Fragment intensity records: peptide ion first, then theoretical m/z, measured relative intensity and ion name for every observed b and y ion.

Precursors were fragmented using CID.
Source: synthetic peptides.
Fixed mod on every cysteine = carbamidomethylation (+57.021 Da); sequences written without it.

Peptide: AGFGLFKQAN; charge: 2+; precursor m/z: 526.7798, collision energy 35
204.098 60 y2
276.134 80 b3
332.156 50 y3
333.156 90 b4
361.205 40 b7 2+
389.216 20 y7 2+
425.235 90 b8 2+
446.240 430 b5
460.251 410 y4
460.753 190 b9 2+
462.751 330 y8 2+
491.261 220 y9 2+
593.308 200 b6
607.320 999 y5
720.404 190 y6
721.403 160 b7
777.425 280 y7
849.462 200 b8
920.499 669 b9
924.494 20 y8

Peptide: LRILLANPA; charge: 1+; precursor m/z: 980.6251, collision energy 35
383.277 70 b3
485.272 20 y5
496.361 100 b4
609.445 140 b5
680.482 290 b6
711.440 30 y7
794.525 999 b7
867.541 50 y8
891.577 490 b8

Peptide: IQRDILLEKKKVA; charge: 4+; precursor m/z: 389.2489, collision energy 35
257.143 40 b4 2+
287.208 140 y5 2+
313.685 10 b5 2+
347.906 10 y9 3+
370.227 20 b6 2+
408.271 70 y7 2+
438.282 190 y11 3+
445.313 30 y4
455.957 10 b11 3+
464.813 140 y8 2+
480.968 999 y12 3+
488.980 30 b12 3+
491.290 10 b8 2+
513.278 30 b4
521.355 40 y9 2+
626.362 20 b5
739.446 10 b6

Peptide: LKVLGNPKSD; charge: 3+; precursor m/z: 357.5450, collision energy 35
134.045 10 y1
221.077 20 y2
223.616 270 y4 2+
227.673 20 b4 2+
242.186 90 b2
256.184 20 b5 2+
280.637 70 y5 2+
309.148 40 y6 2+
313.205 210 b6 2+
341.255 30 b3
349.172 40 y3
415.224 150 y8 2+
446.225 999 y4
454.339 60 b4
469.295 40 b9 2+
479.272 370 y9 2+
511.360 140 b5
560.267 50 y5
617.289 60 y6
625.403 30 b6

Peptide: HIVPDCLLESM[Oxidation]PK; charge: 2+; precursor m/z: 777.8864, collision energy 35
244.166 20 y2
251.150 180 b2
350.219 240 b3
478.233 50 y4
562.298 50 b5
603.281 100 y10 2+
607.276 30 y5
652.815 120 y11 2+
720.360 30 y6
722.329 20 b6
833.444 10 y7
835.413 20 b7
948.497 30 b8
993.474 100 y8
1077.540 70 b9
1108.501 20 y9
1164.572 10 b10
1205.554 999 y10
1304.622 599 y11
1311.607 50 b11
1417.707 40 y12

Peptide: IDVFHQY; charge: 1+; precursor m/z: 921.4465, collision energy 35
310.140 20 y2
447.199 240 y3
594.267 110 y4
612.314 480 b5
693.336 370 y5
740.373 999 b6
808.362 20 y6

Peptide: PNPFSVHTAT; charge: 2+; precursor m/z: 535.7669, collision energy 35
212.103 509 b2
292.150 20 y3
381.693 20 y7 2+
390.195 70 b7 2+
429.209 320 y4
430.219 160 y8 2+
440.719 150 b8 2+
456.224 40 b4
476.238 300 b9 2+
487.241 60 y9 2+
528.278 40 y5
543.256 10 b5
615.310 80 y6
642.325 130 b6
762.378 40 y7
779.383 70 b7
859.431 999 y8
880.431 10 b8
951.468 20 b9
973.474 20 y9

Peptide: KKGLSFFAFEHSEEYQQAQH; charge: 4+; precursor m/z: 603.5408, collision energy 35
284.135 20 y2
306.148 30 y5 2+
331.205 30 b6 2+
355.172 130 y3
387.680 70 y6 2+
404.739 130 b7 2+
427.303 20 b4
431.564 20 b11 3+
440.258 130 b8 2+
483.231 270 y4
503.589 20 b13 3+
511.552 10 y12 3+
513.792 20 b9 2+
514.335 50 b5
535.231 30 y13 3+
546.603 130 b14 3+
560.239 10 y9 2+
578.313 70 b10 2+
584.253 20 y14 3+
611.290 60 y5
628.768 20 y10 2+
633.276 10 y15 3+
643.644 609 b16 3+
646.843 30 b11 2+
661.403 80 b6
662.287 40 y16 3+
686.330 90 b17 3+
690.359 10 b12 2+
693.289 20 y11 2+
710.009 30 b18 3+
752.695 60 b19 3+
754.880 110 b13 2+
761.687 30 y19 3+
766.824 250 y12 2+
774.353 40 y6
802.342 340 y13 2+
808.472 40 b7
819.402 999 b14 2+
875.876 120 y14 2+
879.509 20 b8
900.933 410 b15 2+
903.396 20 y7
964.963 110 b16 2+

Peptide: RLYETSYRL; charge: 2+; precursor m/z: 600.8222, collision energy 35
535.275 856 b8 2+
562.298 999 b4
639.346 856 y5
663.346 285 b5
750.378 571 b6
913.441 571 b7
931.452 571 y7
1044.536 428 y8

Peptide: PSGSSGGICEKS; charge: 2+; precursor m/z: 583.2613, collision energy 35
185.092 107 b2
234.145 143 y2
242.114 71 b3
329.146 155 b4
363.187 155 y3
375.676 12 y7 2+
416.178 83 b5
419.192 95 y8 2+
462.708 24 y9 2+
473.199 71 b6
491.219 24 y10 2+
523.218 595 y4
530.221 523 b7
530.740 321 b11 2+
534.735 214 y11 2+
636.302 83 y5
643.305 404 b8
693.324 202 y6
750.345 619 y7
803.335 238 b9
837.377 535 y8
924.409 190 y9
932.378 690 b10
981.431 999 y10
1060.473 214 b11
1068.463 630 y11

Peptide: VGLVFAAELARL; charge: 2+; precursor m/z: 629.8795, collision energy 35
270.181 70 b3
288.203 120 y2
359.240 100 y3
369.250 70 b4
472.324 100 y4
495.293 10 y9 2+
516.318 90 b5
551.835 30 y10 2+
564.332 999 b11 2+
580.345 10 y11 2+
587.355 120 b6
601.367 130 y5
658.392 60 b7
672.404 150 y6
743.441 150 y7
787.435 60 b8
890.509 310 y8
900.519 100 b9
971.556 140 b10
989.578 50 y9
1127.657 20 b11

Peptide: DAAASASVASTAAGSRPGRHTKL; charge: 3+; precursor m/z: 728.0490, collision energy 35
258.108 100 b3
329.146 60 b4
416.178 50 b5
487.215 50 b6
498.303 10 y4
526.310 10 y9 2+
554.820 40 y10 2+
574.247 30 b7
590.339 30 y11 2+
625.857 60 y12 2+
654.405 60 y5
673.315 50 b8
676.381 60 y13 2+
687.834 20 b16 2+
711.426 40 y6
719.897 200 y14 2+
755.416 689 y15 2+
804.950 450 y16 2+
808.479 10 y7
831.384 10 b10
848.466 859 y17 2+
883.985 460 y18 2+
927.501 999 y19 2+
932.432 10 b11
961.975 10 b21 2+
963.019 579 y20 2+
964.580 80 y8
998.538 210 y21 2+